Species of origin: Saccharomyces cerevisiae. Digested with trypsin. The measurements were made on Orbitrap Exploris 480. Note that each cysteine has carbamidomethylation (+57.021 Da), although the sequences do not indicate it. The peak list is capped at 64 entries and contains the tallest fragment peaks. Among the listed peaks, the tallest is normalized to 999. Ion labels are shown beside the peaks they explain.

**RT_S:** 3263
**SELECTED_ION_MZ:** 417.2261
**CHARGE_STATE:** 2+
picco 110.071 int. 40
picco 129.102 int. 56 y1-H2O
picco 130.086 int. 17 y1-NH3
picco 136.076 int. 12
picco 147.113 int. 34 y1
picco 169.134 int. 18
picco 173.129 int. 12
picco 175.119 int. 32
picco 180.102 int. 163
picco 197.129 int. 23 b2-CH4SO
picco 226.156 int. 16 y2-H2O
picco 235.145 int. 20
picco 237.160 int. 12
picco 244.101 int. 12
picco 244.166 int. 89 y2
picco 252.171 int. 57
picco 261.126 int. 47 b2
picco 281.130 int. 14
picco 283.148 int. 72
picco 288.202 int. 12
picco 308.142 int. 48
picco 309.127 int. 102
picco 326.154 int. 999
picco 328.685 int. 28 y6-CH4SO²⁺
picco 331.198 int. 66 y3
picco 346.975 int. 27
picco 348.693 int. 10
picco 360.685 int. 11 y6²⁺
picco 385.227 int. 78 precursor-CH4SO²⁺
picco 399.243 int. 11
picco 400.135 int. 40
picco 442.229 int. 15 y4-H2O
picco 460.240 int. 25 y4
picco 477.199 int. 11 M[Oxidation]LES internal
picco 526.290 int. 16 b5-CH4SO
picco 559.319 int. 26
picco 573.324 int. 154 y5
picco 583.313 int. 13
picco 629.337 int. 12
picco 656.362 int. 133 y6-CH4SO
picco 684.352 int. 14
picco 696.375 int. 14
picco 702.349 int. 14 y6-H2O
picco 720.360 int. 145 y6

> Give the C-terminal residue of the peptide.
Lysine, written K.

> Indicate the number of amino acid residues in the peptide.
Residues: 7.

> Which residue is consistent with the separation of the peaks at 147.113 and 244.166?
Measured gap 97.053 versus residue mass 97.053: a match to proline (P).

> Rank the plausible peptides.
IM[Oxidation]LESPK
Match confidence: secure, 99%

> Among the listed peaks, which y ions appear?
y1, y2, y3, y4, y5 and y6.

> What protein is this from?
MIOREX complex component 5 (MRX5, P47007), residues 313 to 319.